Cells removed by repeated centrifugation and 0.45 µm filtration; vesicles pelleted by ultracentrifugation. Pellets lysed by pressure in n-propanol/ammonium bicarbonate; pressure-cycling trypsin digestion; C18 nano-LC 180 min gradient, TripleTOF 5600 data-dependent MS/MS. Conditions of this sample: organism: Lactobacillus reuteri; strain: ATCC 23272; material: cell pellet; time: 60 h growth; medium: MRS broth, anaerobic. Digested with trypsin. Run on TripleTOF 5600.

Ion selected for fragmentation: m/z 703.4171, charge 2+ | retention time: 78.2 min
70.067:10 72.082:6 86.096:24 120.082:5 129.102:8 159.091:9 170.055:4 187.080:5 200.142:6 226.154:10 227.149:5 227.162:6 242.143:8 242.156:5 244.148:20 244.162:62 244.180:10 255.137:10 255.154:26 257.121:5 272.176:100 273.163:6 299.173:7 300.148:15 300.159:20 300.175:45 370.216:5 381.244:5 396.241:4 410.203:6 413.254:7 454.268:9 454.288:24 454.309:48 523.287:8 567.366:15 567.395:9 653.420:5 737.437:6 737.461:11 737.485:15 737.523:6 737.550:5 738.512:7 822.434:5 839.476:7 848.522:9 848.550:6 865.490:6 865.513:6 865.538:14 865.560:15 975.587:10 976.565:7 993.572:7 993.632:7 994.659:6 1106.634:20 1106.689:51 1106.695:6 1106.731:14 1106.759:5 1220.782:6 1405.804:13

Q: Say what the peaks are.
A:
mz,ion
272.18,a2+
244.16,y2+
454.31,y4+
300.18,b2+
86.10,Imm-L/I
865.56,y8+
737.49,y7+
226.15,y2-H2O+
70.07,Imm-P
567.40,y5+
159.09,Imm-W
848.52,y8-NH3+
129.10,y1-H2O+
523.29,b4-H2O+
413.25,b3+
976.57,y9-NH3+
299.17,internal QGI
839.48,b7+
993.63,y9+
1106.70,y10+
370.22,internal LQQ
242.16,internal LQ
227.15,y2-NH3+
822.43,b7-NH3+

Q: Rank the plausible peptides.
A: WILQQGILPLPK 0.99

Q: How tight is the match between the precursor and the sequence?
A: The calculated m/z is 703.4319, so the error is -21.1 ppm.

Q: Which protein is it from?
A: 2,5-didehydrogluconate reductase (Lreu_0064, A5VHL5, Limosilactobacillus reuteri), residues 233 to 244.

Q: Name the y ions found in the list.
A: y2, y4, y5, y7, y8, y9 and y10.